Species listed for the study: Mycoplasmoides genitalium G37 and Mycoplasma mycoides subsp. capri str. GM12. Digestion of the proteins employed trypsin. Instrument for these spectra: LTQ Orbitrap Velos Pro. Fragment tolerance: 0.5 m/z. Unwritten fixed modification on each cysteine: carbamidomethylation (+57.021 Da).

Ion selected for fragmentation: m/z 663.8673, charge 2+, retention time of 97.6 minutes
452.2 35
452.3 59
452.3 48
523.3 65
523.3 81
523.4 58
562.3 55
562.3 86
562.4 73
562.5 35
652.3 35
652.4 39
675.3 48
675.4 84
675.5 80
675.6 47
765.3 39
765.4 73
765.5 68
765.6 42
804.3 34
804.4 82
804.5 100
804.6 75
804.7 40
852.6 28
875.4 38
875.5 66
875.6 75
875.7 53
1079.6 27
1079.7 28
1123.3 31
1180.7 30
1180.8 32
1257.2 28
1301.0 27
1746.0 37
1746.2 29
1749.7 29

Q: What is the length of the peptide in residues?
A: Length: 12 residues.

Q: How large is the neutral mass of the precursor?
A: Taking the proton mass 1.00728 off the m/z and then multiplying by 2 gives 1325.720 Da.

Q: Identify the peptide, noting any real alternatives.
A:
* (pyro)-QLNLAEISNLTK [99%]

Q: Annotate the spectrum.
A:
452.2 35 unknown
452.3 59 b4
452.3 48 unknown
523.3 65 unknown
523.3 81 b5
523.4 58 unknown
562.3 55 unknown
562.3 86 y5
562.4 73 unknown
562.5 35 unknown
652.3 35 unknown
652.4 39 b6
675.3 48 unknown
675.4 84 y6
675.5 80 unknown
675.6 47 unknown
765.3 39 unknown
765.4 73 b7
765.5 68 unknown
765.6 42 unknown
804.3 34 unknown
804.4 82 unknown
804.5 100 y7
804.6 75 unknown
804.7 40 unknown
852.6 28 b8
875.4 38 unknown
875.5 66 unknown
875.6 75 y8
875.7 53 unknown
1079.6 27 unknown
1079.7 28 b10
1123.3 31 unknown
1180.7 30 unknown
1180.8 32 b11
1257.2 28 unknown
1301.0 27 unknown
1746.0 37 unknown
1746.2 29 unknown
1749.7 29 unknown

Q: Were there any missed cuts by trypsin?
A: No missed cleavages.